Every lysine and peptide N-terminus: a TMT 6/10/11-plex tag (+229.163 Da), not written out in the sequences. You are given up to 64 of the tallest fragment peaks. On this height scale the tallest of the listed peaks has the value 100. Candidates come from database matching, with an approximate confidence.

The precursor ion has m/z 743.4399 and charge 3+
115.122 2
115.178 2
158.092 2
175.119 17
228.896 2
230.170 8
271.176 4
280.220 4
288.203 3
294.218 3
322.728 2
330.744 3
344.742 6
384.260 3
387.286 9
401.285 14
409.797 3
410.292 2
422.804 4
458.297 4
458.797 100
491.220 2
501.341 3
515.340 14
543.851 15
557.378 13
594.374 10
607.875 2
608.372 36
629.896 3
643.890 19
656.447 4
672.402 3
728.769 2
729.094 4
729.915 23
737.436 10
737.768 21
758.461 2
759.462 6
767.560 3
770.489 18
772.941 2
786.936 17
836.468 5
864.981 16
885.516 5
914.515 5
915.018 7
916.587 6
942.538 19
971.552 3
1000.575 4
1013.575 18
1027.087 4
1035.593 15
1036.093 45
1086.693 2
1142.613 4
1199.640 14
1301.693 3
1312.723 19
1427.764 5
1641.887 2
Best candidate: KTLDLGEAGDNVGVLLR 0.99
Formula: C92[13C]8H172N24[15N]2O30
Theoretical neutral mass: 2227.2942 Da
Mass error: +1.7 ppm
Explained intensity: 75%
Explained peaks:
mz,ion
458.797,b(4)^2+
608.372,b(7)^2+
729.915,b(10)^2+
737.768,precursor-NH3^3+
942.538,y(9)
643.890,b(8)^2+
1312.723,y(13)
1013.575,y(10)
770.489,y(7)
175.119,y(1)
786.936,b(11)^2+
864.981,b(13)^2+
543.851,b(6)^2+
515.340,b(5)^2+
1199.640,y(12)
401.285,y(3)
557.378,y(5)
737.436,precursor-H2O^3+
230.170,cleaved tag
915.018,b(14)^2+ iso1
344.742,b(2)^2+
916.587,b(4)
836.468,b(12)^2+
914.515,b(14)^2+
885.516,y(8)
1142.613,y(11)
656.447,y(6)
271.176,y(2)-NH3
672.402,b(9)^2+
294.218,b(1)^2+
288.203,y(2)
384.260,y(3)-NH3
1641.887,y(16)
1086.693,b(6)
158.092,y(1)-NH3

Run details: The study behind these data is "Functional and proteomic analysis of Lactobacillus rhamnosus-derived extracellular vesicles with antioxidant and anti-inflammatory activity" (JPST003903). The biological material was derived from Lacticaseibacillus rhamnosus. The study compares the proteomes of naturally secreted extracellular vesicles (EVs) and artificially generated cell-derived vesicles (CDVs) from a water kefir isolate of Lactobacillus rhamnosus. The vesicle types were also compared in antioxidant and anti-inflammatory cell assays. Six samples were TMT 6-plex labelled and pooled into one LC-MS/MS run. Experimental condition: strain: BS-Pro-8 (KCTC 15876BP); material: bacterial vesicles (extracellular vesicles and cell-derived vesicles, pooled); method: TMT 6-plex, nano-LC C18, Orbitrap Exploris 480; tmt channels: extracellular vesicles and cell-derived vesicles. The enzyme used for digestion was trypsin. The method of fragmentation was HCD.